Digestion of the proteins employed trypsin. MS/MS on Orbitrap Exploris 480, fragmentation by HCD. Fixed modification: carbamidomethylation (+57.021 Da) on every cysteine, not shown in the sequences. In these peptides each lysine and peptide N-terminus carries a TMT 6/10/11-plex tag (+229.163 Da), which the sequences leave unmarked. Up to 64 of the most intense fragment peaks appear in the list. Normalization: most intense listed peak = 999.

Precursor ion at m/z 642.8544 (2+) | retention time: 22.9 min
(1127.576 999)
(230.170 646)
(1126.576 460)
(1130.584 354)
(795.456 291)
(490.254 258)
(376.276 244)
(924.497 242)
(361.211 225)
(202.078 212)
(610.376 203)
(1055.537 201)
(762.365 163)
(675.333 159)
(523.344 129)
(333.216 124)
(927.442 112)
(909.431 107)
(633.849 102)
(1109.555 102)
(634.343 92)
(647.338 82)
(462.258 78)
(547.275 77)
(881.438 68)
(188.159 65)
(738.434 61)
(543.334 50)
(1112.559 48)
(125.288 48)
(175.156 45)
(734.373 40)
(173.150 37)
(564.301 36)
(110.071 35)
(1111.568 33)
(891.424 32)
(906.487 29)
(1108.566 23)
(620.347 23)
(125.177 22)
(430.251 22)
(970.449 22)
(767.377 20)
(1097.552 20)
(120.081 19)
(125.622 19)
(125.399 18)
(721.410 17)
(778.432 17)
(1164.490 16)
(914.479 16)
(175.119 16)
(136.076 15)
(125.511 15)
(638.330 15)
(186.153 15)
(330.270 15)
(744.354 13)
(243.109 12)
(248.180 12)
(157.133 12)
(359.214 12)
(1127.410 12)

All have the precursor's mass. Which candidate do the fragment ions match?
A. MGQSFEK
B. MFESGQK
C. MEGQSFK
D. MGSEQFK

MEGQSFK, option C. Count of matched b and y ions: 4 for A, 4 for B, 12 for C and 6 for D.

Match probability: 0.99
Peak identities: [(120.081, "imm. F"), (230.170, "whole tag"), (333.216, "a1"), (361.211, "b1"), (376.276, "y1"), (462.258, "a2"), (490.254, "b2"), (523.344, "y2"), (547.275, "b3"), (610.376, "y3"), (633.849, "precursor-H2O^2"), (634.343, "precursor-NH3^2"), (647.338, "a4"), (675.333, "b4"), (721.410, "y4-NH3"), (734.373, "a5"), (738.434, "y4"), (744.354, "b5-H2O"), (762.365, "b5"), (778.432, "y5-NH3"), (795.456, "y5"), (881.438, "a6"), (891.424, "b6-H2O"), (906.487, "y6-H2O"), (909.431, "b6"), (924.497, "y6")]